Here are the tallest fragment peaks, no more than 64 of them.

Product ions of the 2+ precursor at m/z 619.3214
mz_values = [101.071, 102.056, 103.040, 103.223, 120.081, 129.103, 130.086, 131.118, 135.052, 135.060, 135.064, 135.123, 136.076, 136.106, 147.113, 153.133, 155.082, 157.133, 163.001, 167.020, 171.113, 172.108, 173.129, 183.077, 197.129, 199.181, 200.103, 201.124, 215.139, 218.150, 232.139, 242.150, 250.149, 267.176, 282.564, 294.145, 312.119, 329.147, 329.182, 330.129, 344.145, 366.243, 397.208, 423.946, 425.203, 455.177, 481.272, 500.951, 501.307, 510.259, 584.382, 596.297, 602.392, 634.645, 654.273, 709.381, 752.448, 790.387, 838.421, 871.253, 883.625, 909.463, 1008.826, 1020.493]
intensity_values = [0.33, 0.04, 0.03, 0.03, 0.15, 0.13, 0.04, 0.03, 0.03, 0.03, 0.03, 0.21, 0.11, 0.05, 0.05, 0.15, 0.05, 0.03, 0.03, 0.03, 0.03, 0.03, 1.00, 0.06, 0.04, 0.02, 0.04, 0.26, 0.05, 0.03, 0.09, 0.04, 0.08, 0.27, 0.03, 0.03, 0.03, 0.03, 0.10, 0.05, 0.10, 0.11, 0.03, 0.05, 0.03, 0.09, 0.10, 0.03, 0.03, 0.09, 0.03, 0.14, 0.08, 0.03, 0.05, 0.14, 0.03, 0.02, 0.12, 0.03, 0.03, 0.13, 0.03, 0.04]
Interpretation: SLQAELDDVNK[+6.0201] [99%]
Modifications: a heavy SILAC label on K11 | Calculated mass: 1236.6293 Da | Error: -0.9 ppm | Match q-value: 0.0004 | Source protein: Occludin (Ocln, Q61146) | Residues the ladder does not order: S1-L2
Ion assignments: [(101.07, "imm(Q)"), (102.06, "imm(E)"), (135.12, "y1-H2O"), (136.11, "y1-NH3"), (153.13, "y1"), (172.11, "int. QA-CO"), (173.13, "a2"), (200.10, "int. QA"), (201.12, "b2"), (242.15, "int. LQ"), (250.15, "y2-NH3"), (267.18, "y2"), (329.15, "int. QAE"), (329.18, "b3"), (330.13, "int. DDV"), (344.15, "int. LDD"), (366.24, "y3"), (481.27, "y4"), (510.26, "y9-H2O++"), (596.30, "y5"), (709.38, "y6"), (838.42, "y7"), (909.46, "y8"), (1020.49, "y9-NH3")]

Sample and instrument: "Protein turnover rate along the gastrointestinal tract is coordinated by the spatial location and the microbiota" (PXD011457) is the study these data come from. Species: Mus musculus. Recorded for this sample: treatment: germ-free. The enzyme used for digestion was trypsin. Tandem mass spectra were obtained by HCD.